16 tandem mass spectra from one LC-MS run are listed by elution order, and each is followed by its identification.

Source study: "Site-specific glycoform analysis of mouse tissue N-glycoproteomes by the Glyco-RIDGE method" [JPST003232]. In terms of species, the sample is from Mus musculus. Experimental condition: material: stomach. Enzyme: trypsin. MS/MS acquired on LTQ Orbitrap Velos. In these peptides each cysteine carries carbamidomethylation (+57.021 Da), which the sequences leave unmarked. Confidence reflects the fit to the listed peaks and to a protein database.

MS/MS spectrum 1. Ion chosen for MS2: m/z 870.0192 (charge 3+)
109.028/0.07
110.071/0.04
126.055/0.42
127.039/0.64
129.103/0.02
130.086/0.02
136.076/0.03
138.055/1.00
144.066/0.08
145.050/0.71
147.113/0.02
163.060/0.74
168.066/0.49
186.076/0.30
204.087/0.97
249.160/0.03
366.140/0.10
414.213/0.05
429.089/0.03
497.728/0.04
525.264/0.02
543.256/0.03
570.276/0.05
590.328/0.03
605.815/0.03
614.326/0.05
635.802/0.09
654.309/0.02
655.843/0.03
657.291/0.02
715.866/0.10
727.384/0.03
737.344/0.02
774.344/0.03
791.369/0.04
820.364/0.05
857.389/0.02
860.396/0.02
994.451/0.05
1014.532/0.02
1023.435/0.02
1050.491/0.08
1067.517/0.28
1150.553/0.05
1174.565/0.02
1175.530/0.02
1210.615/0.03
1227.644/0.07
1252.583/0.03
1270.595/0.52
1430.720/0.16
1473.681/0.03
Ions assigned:
* 147.113 = y1
* 525.264 = y4
* 654.309 = y5
* 791.369 = y6
* 414.213 = b3
* 543.256 = b4
* 820.364 = b6
* 129.103 = y1-H2O
* 130.086 = y1-NH3
* 774.344 = y6-NH3
* 249.160 = a2
* 138.055 = HexNAc fragment
* 144.066 = HexNAc fragment
* 168.066 = HexNAc-2H2O
* 186.076 = HexNAc-H2O
* 204.087 = HexNAc
* 366.140 = HexHexNAc
* 635.802 = Y1++
* 737.344 = Y2++
* 1067.517 = Y0
* 1270.595 = Y1
* 1473.681 = Y2
* 110.071 = immonium H
* 136.076 = immonium Y
Rank 1: YIHEN[+1540.5285]YTK - high
Calculated monoisotopic mass: 2607.0369 Da
Error: -0.4 ppm
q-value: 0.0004
Neutral mass: 2607.036 Da

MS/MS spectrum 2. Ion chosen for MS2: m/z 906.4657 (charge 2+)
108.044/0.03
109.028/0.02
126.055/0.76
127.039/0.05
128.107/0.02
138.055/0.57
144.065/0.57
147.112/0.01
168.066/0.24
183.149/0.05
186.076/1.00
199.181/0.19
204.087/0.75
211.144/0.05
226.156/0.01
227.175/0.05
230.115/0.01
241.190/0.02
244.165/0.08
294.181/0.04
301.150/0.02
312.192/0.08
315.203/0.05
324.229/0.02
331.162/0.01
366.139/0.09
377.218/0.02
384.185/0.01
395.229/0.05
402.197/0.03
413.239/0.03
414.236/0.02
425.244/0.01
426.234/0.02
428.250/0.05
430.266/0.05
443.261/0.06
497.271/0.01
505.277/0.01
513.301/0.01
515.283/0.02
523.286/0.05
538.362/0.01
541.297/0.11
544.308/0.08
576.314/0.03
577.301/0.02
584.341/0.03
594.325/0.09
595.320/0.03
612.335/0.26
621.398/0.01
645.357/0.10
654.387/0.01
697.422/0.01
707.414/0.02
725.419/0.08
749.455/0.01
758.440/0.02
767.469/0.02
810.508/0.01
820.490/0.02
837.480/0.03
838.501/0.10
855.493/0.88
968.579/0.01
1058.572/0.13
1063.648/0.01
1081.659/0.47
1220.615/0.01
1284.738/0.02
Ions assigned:
* 147.112 = y1
* 244.165 = y2
* 315.203 = y3
* 443.261 = y4
* 544.308 = y5
* 645.357 = y6
* 758.440 = y7
* 855.493 = y8
* 428.250 = y8++
* 968.579 = y9
* 227.175 = b2
* 324.229 = b3
* 538.362 = b5
* 767.469 = b7
* 838.501 = b8
* 226.156 = y2-H2O
* 426.234 = y4-NH3
* 837.480 = y8-H2O
* 621.398 = b6-H2O
* 749.455 = b7-H2O
* 820.490 = b8-H2O
* 199.181 = a2
* 810.508 = a8
* 138.055 = HexNAc fragment
* 144.065 = HexNAc fragment
* 168.066 = HexNAc-2H2O
* 186.076 = HexNAc-H2O
* 204.087 = HexNAc
* 366.139 = HexHexNAc
* 1081.659 = Y0
* 1284.738 = Y1
* 183.149 = internal IP-CO
* 211.144 = internal IP
* 230.115 = internal TQ
* 294.181 = internal PLT-H2O
* 301.150 = internal TQA
* 312.192 = internal PLT
* 331.162 = internal TTQ
* 402.197 = internal TTQA
* 413.239 = internal PLTT
* 541.297 = internal PLTTQ
* 612.335 = internal PLTTQA
Rank 1: LIPLTTQAPK with O-linked sugar of composition HexNAc2Hex2 (+730.264 Da); the site is not settled - high
Neutral mass: 1810.917 Da

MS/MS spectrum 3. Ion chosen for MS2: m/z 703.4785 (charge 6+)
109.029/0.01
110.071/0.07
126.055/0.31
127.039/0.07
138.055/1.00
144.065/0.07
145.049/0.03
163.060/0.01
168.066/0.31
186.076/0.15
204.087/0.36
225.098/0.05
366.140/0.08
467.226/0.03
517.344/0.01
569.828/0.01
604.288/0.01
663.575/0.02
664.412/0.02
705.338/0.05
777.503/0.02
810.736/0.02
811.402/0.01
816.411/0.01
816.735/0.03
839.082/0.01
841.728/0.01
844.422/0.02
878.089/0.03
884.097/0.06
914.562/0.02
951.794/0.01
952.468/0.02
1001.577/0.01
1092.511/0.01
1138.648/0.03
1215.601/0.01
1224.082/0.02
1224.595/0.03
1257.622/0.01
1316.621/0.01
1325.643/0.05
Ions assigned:
* 517.344 = y4
* 664.412 = y5
* 777.503 = y6
* 914.562 = y7
* 1001.577 = y8
* 1138.648 = y9
* 569.828 = y9++
* 225.098 = b2
* 467.226 = b4
* 604.288 = b5
* 138.055 = HexNAc fragment
* 144.065 = HexNAc fragment
* 168.066 = HexNAc-2H2O
* 186.076 = HexNAc-H2O
* 204.087 = HexNAc
* 366.140 = HexHexNAc
* 816.411 = Y0+++
* 884.097 = Y1+++
* 951.794 = Y2+++
* 1224.082 = Y0++
* 1325.643 = Y1++
* 110.071 = immonium H
Rank 1: HSIEHFNNNTDHSHLFTLRK with an N-glycan of about 1769 Da, composition not settled - high
Neutral mass: 4214.827 Da

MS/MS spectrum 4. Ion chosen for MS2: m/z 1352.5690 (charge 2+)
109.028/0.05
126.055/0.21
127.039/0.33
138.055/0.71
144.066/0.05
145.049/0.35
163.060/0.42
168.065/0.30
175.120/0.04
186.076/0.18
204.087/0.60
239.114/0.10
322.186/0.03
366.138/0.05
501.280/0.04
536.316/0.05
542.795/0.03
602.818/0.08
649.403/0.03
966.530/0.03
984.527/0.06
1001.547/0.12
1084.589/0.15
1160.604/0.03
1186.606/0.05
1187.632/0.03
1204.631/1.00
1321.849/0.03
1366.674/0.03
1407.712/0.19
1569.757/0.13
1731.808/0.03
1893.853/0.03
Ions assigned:
* 175.120 = y1
* 322.186 = y2
* 536.316 = y4
* 649.403 = y5
* 239.114 = b2
* 138.055 = HexNAc fragment
* 144.066 = HexNAc fragment
* 168.065 = HexNAc-2H2O
* 186.076 = HexNAc-H2O
* 204.087 = HexNAc
* 366.138 = HexHexNAc
* 501.280 = Y0++
* 602.818 = Y1++
* 1001.547 = Y0
* 1204.631 = Y1
* 1407.712 = Y2
* 1569.757 = Y3
* 1731.808 = Y4
* 1893.853 = Y5
Rank 1: THN[+1702.5813]ITIFR - high
Calculated monoisotopic mass: 2703.1268 Da
Error: -1.2 ppm
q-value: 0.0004
Neutral mass: 2703.123 Da

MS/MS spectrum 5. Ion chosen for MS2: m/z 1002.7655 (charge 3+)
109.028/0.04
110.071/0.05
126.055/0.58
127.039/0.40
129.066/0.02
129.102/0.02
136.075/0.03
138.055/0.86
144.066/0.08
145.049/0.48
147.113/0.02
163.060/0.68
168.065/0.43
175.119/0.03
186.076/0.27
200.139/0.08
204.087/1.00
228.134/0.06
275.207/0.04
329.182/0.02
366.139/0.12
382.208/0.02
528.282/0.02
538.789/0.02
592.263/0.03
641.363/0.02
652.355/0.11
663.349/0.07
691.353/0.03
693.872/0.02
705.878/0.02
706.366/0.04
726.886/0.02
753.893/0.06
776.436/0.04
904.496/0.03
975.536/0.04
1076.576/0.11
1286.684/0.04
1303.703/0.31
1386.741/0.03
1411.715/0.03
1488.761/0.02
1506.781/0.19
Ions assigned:
* 147.113 = y1
* 275.207 = y2
* 663.349 = y5
* 776.436 = y6
* 904.496 = y7
* 975.536 = y8
* 1076.576 = y9
* 538.789 = y9++
* 228.134 = b2
* 329.182 = b3
* 528.282 = b5
* 641.363 = b6
* 129.102 = y1-H2O
* 382.208 = b4-H2O
* 200.139 = a2
* 138.055 = HexNAc fragment
* 144.066 = HexNAc fragment
* 168.065 = HexNAc-2H2O
* 186.076 = HexNAc-H2O
* 204.087 = HexNAc
* 366.139 = HexHexNAc
* 652.355 = Y0++
* 753.893 = Y1++
* 1303.703 = Y0
* 1506.781 = Y1
Rank 1: N[+1702.5813]ITAQICIDKK - high
Calculated monoisotopic mass: 3005.2779 Da
Error: -1.1 ppm
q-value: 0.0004
Neutral mass: 3005.275 Da

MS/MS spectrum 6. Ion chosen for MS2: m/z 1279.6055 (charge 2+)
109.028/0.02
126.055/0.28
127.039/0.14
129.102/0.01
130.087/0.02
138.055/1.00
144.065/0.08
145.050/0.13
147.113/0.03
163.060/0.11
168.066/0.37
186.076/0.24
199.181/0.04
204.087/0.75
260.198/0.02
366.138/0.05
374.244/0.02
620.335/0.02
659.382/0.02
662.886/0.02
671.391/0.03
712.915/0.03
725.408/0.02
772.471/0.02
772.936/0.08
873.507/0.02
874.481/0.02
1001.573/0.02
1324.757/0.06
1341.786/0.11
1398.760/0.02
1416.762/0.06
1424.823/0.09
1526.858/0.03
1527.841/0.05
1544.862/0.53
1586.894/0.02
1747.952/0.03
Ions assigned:
* 147.113 = y1
* 260.198 = y2
* 374.244 = y3
* 659.382 = y5
* 772.471 = y6
* 873.507 = y7
* 1001.573 = y8
* 129.102 = y1-H2O
* 130.087 = y1-NH3
* 199.181 = a2
* 138.055 = HexNAc fragment
* 144.065 = HexNAc fragment
* 168.066 = HexNAc-2H2O
* 186.076 = HexNAc-H2O
* 204.087 = HexNAc
* 366.138 = HexHexNAc
* 671.391 = Y0++
* 772.936 = Y1++
* 874.481 = Y2++
* 1341.786 = Y0
* 1544.862 = Y1
* 1747.952 = Y2
Rank 1: LLN[+1216.4229]QTLRENLK - high
Calculated monoisotopic mass: 2557.2005 Da
Error: -1.6 ppm
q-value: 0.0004
Neutral mass: 2557.196 Da

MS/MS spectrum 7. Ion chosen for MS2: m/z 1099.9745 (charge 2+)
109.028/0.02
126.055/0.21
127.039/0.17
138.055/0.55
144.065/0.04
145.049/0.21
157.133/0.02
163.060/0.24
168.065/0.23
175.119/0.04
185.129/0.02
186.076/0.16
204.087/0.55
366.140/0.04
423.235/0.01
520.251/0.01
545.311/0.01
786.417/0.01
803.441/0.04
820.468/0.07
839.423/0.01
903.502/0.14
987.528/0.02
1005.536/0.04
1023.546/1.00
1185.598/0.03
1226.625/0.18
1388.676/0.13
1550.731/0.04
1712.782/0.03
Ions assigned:
* 175.119 = y1
* 423.235 = y3
* 185.129 = b2
* 545.311 = b5
* 520.251 = y4-NH3
* 157.133 = a2
* 138.055 = HexNAc fragment
* 144.065 = HexNAc fragment
* 168.065 = HexNAc-2H2O
* 186.076 = HexNAc-H2O
* 204.087 = HexNAc
* 366.140 = HexHexNAc
* 820.468 = Y0
* 1023.546 = Y1
* 1226.625 = Y2
* 1388.676 = Y3
* 1550.731 = Y4
* 1712.782 = Y5
Rank 1: ALVN[+1378.4757]FTR - high
Calculated monoisotopic mass: 2197.9360 Da
Error: -0.7 ppm
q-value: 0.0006
Neutral mass: 2197.934 Da

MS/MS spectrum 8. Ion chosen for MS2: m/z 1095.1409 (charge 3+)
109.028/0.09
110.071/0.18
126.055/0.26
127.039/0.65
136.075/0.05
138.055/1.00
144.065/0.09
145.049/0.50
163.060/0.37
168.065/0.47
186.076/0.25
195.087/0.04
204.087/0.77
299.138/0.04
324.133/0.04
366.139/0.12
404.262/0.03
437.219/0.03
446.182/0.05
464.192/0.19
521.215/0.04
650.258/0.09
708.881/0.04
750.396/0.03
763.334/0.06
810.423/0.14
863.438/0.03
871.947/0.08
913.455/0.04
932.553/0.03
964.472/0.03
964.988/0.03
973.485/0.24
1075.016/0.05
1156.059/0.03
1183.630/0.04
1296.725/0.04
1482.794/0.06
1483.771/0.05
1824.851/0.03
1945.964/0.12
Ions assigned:
* 404.262 = y3
* 708.881 = y12++
* 464.192 = b3
* 521.215 = b4
* 650.258 = b5
* 763.334 = b6
* 446.182 = b3-H2O
* 299.138 = a2
* 138.055 = HexNAc fragment
* 144.065 = HexNAc fragment
* 168.065 = HexNAc-2H2O
* 186.076 = HexNAc-H2O
* 204.087 = HexNAc
* 366.139 = HexHexNAc
* 871.947 = Y0++
* 973.485 = Y1++
* 1075.016 = Y2++
* 1156.059 = Y3++
* 1945.964 = Y1
* 195.087 = internal HG
* 324.133 = internal HGE
* 110.071 = immonium H
* 136.075 = immonium Y
Rank 1: YYHGELSYLN[+1540.5285]VTRK - high
Calculated monoisotopic mass: 3282.4073 Da
Error: -2.0 ppm
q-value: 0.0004
Neutral mass: 3282.401 Da

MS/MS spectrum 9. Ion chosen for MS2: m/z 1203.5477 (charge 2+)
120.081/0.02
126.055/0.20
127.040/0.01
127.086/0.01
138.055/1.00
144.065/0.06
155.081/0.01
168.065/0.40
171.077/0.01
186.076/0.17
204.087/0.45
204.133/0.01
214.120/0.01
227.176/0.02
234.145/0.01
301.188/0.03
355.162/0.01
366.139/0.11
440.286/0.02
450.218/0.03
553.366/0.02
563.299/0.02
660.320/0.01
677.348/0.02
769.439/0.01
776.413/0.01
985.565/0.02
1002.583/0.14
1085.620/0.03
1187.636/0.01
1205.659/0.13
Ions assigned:
* 234.145 = y2
* 214.120 = b2
* 138.055 = HexNAc fragment
* 144.065 = HexNAc fragment
* 168.065 = HexNAc-2H2O
* 186.076 = HexNAc-H2O
* 204.087 = HexNAc
* 366.139 = HexHexNAc
* 1002.583 = Y0
* 1205.659 = Y1
Rank 1: VNLSKINSK, glycosylated (about 1403 Da of glycan, composition uncertain) - high
Neutral mass: 2405.081 Da

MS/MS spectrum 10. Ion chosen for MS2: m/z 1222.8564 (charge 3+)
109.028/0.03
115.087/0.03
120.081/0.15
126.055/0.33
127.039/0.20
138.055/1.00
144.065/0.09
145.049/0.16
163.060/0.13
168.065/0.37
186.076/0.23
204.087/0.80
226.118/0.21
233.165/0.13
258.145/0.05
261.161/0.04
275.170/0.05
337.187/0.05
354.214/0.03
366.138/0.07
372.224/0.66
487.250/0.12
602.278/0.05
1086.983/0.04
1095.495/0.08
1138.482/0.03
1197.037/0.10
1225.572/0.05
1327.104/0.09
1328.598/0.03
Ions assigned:
* 275.170 = y2
* 372.224 = y3
* 487.250 = y4
* 602.278 = y5
* 1138.482 = y9
* 1095.495 = y19++
* 261.161 = b2
* 258.145 = y2-NH3
* 354.214 = y3-H2O
* 1086.983 = y19-NH3++
* 233.165 = a2
* 138.055 = HexNAc fragment
* 144.065 = HexNAc fragment
* 168.065 = HexNAc-2H2O
* 186.076 = HexNAc-H2O
* 204.087 = HexNAc
* 366.138 = HexHexNAc
* 1225.572 = Y0++
* 1327.104 = Y1++
* 226.118 = internal PQ
* 120.081 = immonium F
Rank 1: FLPSN[+1216.4229]NTAPRVDCTFQDDPQK - high
Calculated monoisotopic mass: 3665.5561 Da
Error: -2.4 ppm
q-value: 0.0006
Neutral mass: 3665.547 Da

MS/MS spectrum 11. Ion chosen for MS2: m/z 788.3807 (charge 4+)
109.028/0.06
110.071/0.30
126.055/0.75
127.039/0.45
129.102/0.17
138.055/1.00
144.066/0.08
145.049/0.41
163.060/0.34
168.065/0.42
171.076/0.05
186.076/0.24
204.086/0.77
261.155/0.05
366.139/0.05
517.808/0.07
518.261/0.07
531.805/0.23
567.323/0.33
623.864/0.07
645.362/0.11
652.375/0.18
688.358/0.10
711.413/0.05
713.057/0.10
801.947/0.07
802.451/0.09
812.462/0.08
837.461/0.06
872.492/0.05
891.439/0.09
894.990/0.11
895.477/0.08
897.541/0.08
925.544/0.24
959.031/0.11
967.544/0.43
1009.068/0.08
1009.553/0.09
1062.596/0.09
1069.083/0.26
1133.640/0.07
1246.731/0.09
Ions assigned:
* 261.155 = y2
* 518.261 = y5
* 688.358 = y7
* 872.492 = y9
* 1009.553 = y10
* 711.413 = b6
* 812.462 = b7
* 925.544 = b8
* 1062.596 = b9
* 531.805 = b9++
* 1133.640 = b10
* 567.323 = b10++
* 1246.731 = b11
* 623.864 = b11++
* 652.375 = b12++
* 801.947 = b15++
* 837.461 = b16++
* 129.102 = y1-H2O
* 138.055 = HexNAc fragment
* 144.066 = HexNAc fragment
* 168.065 = HexNAc-2H2O
* 186.076 = HexNAc-H2O
* 204.086 = HexNAc
* 366.139 = HexHexNAc
* 645.362 = Y0+++
* 713.057 = Y1+++
* 967.544 = Y0++
* 1069.083 = Y1++
* 110.071 = immonium H
* 802.451 = b15++ isotope
Rank 1: LRAEQITIHAIGIGEAN[+1216.4229]K - high
Calculated monoisotopic mass: 3149.4974 Da
Error: -1.2 ppm
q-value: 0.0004
Neutral mass: 3149.494 Da

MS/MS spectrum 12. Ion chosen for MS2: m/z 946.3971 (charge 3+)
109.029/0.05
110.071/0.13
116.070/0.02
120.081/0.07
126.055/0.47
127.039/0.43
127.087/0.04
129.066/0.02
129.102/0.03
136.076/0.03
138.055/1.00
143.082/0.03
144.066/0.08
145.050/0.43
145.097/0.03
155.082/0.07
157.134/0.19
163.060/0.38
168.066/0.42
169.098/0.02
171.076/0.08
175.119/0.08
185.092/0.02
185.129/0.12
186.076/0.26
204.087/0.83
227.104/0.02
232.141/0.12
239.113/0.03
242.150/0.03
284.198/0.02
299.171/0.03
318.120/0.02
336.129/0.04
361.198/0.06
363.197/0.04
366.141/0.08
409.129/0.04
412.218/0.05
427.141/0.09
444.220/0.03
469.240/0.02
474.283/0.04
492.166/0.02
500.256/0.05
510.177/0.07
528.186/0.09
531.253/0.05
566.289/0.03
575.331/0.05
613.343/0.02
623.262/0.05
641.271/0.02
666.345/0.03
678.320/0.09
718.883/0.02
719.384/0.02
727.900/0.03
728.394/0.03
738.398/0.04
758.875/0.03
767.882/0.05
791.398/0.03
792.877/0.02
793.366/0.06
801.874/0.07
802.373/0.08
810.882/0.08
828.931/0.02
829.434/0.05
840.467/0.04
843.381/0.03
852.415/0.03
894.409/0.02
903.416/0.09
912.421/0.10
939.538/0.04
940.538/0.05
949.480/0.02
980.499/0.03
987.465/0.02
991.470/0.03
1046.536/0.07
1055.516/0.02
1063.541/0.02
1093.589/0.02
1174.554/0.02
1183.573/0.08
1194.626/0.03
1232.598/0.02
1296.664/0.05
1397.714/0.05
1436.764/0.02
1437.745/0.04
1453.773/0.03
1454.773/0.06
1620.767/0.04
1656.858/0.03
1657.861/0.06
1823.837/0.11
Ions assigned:
* 175.119 = y1
* 361.198 = y2
* 474.283 = y3
* 575.331 = y4
* 738.398 = y5
* 980.499 = y7
* 1093.589 = y8
* 1194.626 = y9
* 666.345 = y10++
* 427.141 = b3
* 641.271 = b5
* 409.129 = b3-H2O
* 510.177 = b4-H2O
* 623.262 = b5-H2O
* 138.055 = HexNAc fragment
* 144.066 = HexNAc fragment
* 168.066 = HexNAc-2H2O
* 186.076 = HexNAc-H2O
* 204.087 = HexNAc
* 366.141 = HexHexNAc
* 528.186 = Hex2HexNAc
* 810.882 = Y0++
* 912.421 = Y1++
* 1620.767 = Y0
* 1823.837 = Y1
* 239.113 = internal HT
* 242.150 = internal IQ
* 110.071 = immonium H
* 136.076 = immonium Y
Rank 1: ECHTIQN[+1216.4229]YTLWR - high
Calculated monoisotopic mass: 2836.1743 Da
Error: -1.7 ppm
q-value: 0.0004
Neutral mass: 2836.169 Da

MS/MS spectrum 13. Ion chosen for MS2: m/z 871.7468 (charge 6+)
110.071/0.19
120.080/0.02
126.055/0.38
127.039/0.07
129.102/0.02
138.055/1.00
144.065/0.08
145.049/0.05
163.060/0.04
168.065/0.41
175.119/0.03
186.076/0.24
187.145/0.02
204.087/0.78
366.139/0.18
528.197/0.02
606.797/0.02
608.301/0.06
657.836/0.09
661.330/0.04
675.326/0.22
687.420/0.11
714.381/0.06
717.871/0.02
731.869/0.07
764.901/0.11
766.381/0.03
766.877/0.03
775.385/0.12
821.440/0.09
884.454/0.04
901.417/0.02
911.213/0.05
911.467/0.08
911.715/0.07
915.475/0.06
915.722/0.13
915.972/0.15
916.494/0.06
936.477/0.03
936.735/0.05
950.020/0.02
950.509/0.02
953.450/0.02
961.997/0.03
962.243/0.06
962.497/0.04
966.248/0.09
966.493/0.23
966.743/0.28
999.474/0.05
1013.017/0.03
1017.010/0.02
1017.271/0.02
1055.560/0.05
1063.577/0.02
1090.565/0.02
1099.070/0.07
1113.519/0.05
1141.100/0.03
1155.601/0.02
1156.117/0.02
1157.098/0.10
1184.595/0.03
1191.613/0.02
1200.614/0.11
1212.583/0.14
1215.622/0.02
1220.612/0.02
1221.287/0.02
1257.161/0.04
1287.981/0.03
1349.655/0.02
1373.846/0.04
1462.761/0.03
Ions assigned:
* 175.119 = y1
* 901.417 = y8
* 608.301 = y11++
* 657.836 = y12++
* 714.381 = y13++
* 764.901 = y14++
* 821.440 = y15++
* 950.020 = y18++
* 1055.560 = y20++
* 1099.070 = y21++
* 884.454 = b7
* 999.474 = b8
* 1113.519 = b9
* 1212.583 = b10
* 606.797 = b10++
* 1349.655 = b11
* 675.326 = b11++
* 731.869 = b12++
* 775.385 = b13++
* 1090.565 = y21-NH3++
* 1215.622 = y23-NH3++
* 766.381 = b13-H2O++
* 766.877 = b13-NH3++
* 1462.761 = b27-H2O++
* 1184.595 = a10
* 138.055 = HexNAc fragment
* 144.065 = HexNAc fragment
* 168.065 = HexNAc-2H2O
* 186.076 = HexNAc-H2O
* 204.087 = HexNAc
* 366.139 = HexHexNAc
* 528.197 = Hex2HexNAc
* 915.475 = Y0++++
* 966.248 = Y1++++
* 1017.010 = Y2++++
* 1287.981 = Y1+++
* 110.071 = immonium H
* 915.722 = Y0++++ isotope
* 915.972 = Y0++++ 2nd isotope
* 966.493 = Y1++++ isotope
* 966.743 = Y1++++ 2nd isotope
Rank 1: IRDQELEDNVHISPNGSIITIVGTRPSNHGAYR plus an N-glycan near 1566 Da; its composition is open, taking the precursor as the M+1 isotope peak - high
Neutral mass: 5224.437 Da

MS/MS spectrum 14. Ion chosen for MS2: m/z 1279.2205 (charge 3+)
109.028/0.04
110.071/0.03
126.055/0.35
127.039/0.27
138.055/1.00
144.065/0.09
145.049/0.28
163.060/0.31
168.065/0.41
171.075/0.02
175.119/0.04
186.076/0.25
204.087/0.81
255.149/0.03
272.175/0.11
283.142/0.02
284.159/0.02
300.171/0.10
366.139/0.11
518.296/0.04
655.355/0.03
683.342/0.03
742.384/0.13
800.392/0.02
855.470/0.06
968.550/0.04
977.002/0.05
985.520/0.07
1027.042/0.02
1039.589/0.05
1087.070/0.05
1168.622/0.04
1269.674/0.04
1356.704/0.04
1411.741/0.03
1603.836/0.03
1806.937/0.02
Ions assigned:
* 175.119 = y1
* 518.296 = y4
* 655.355 = y5
* 742.384 = y6
* 855.470 = y7
* 968.550 = y8
* 1039.589 = y9
* 1168.622 = y10
* 1269.674 = y11
* 1356.704 = y12
* 300.171 = b2
* 683.342 = b6-H2O
* 272.175 = a2
* 138.055 = HexNAc fragment
* 144.065 = HexNAc fragment
* 168.065 = HexNAc-2H2O
* 186.076 = HexNAc-H2O
* 204.087 = HexNAc
* 366.139 = HexHexNAc
* 985.520 = Y0++
* 1087.070 = Y1++
* 110.071 = immonium H
Rank 1: WLVTN[+1864.6342]STEALISHTLER at M+1 - high
Calculated monoisotopic mass: 3833.6611 Da
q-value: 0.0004
Neutral mass: 3834.640 Da (M+1 peak)

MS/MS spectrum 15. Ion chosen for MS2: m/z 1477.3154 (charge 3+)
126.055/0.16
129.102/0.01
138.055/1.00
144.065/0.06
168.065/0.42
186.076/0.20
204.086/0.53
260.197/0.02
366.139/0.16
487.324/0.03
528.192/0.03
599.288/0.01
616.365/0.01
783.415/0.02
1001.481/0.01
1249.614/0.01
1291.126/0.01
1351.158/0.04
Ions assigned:
* 260.197 = y2
* 487.324 = y4
* 616.365 = y5
* 599.288 = b5
* 783.415 = b7
* 1001.481 = b9
* 129.102 = y1-H2O
* 138.055 = HexNAc fragment
* 144.065 = HexNAc fragment
* 168.065 = HexNAc-2H2O
* 186.076 = HexNAc-H2O
* 204.086 = HexNAc
* 366.139 = HexHexNAc
* 528.192 = Hex2HexNAc
* 1249.614 = Y0++
* 1351.158 = Y1++
Rank 1: NRAQEALSMGNATFYEVENILK plus an N-glycan near 1931 Da; its composition is open, taking the precursor as the M+1 isotope peak - high
Neutral mass: 4428.924 Da

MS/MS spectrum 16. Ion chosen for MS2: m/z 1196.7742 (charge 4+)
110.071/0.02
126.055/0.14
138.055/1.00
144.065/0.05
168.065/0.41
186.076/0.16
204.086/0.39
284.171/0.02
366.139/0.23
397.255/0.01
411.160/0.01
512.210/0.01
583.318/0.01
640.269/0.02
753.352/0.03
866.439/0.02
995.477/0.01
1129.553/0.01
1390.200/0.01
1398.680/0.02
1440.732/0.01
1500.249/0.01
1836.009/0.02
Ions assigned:
* 284.171 = y2
* 397.255 = y3
* 583.318 = y5
* 1129.553 = y10
* 411.160 = b4
* 512.210 = b5
* 640.269 = b6
* 753.352 = b7
* 866.439 = b8
* 995.477 = b9
* 138.055 = HexNAc fragment
* 144.065 = HexNAc fragment
* 168.065 = HexNAc-2H2O
* 186.076 = HexNAc-H2O
* 204.086 = HexNAc
* 366.139 = HexHexNAc
* 1398.680 = Y0++
* 1500.249 = Y1++
* 110.071 = immonium H
Rank 1: GDTHTQILEGLQFN[+1987.7138]LTQTSEADIHK - high
Calculated monoisotopic mass: 4783.0864 Da
Error: -3.9 ppm
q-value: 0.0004
Neutral mass: 4783.068 Da